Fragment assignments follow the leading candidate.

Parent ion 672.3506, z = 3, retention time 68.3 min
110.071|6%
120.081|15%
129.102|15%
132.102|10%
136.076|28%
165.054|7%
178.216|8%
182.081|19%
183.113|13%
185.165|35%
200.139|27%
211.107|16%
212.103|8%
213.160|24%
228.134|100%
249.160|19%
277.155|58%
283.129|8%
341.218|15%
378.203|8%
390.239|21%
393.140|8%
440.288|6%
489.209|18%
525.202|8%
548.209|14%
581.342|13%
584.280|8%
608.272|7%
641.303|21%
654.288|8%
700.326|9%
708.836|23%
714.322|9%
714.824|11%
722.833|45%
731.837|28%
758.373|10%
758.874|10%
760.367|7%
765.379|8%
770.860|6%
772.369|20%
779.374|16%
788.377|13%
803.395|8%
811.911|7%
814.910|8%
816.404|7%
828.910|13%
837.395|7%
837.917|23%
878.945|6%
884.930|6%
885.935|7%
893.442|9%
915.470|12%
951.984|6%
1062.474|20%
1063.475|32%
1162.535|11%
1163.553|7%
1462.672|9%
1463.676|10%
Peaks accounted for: 110.071 -> imm. H; 120.081 -> imm. F; 136.076 -> imm. Y; 182.081 -> y(1); 185.165 -> a(2); 213.160 -> b(2); 341.218 -> int(INL); 393.140 -> y(3)-H2O; 440.288 -> b(4); 548.209 -> y(4); 722.833 -> y(12)-H2O++; 731.837 -> y(12)++; 779.374 -> y(13)-H2O++; 788.377 -> y(13)++; 1462.672 -> y(12); 1463.676 -> y(12) iso1
Best match: LVINLPNNNTKFVHDNY
Chance of being right: 0.90
Modifications: none | Elemental formula: C91H139N25O27 | Monoisotopic mass: 2014.0272 Da | Precursor mass error: +1.4 ppm | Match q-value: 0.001 | From protein: Carbamoyl-phosphate synthase [ammonia], mitochondrial (CPS1, P31327) | Organism: Homo sapiens | Measured neutral mass: 2014.030 Da | Stretches of unproven order: L1-V2, I3-N4, P6-V13, H14-N16

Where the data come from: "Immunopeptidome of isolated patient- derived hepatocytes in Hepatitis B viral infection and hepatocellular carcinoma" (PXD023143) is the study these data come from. Derived from Homo sapiens. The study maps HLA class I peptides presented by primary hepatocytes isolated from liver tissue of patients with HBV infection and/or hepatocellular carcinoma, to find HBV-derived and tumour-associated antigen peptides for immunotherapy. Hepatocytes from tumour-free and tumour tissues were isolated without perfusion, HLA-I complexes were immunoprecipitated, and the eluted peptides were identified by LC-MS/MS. Conditions of this sample: extract: HLA-I bound peptides (immunoprecipitation). Sample preparation did not include digestion with a protease. MS/MS on Orbitrap Fusion Lumos, fragmentation by HCD.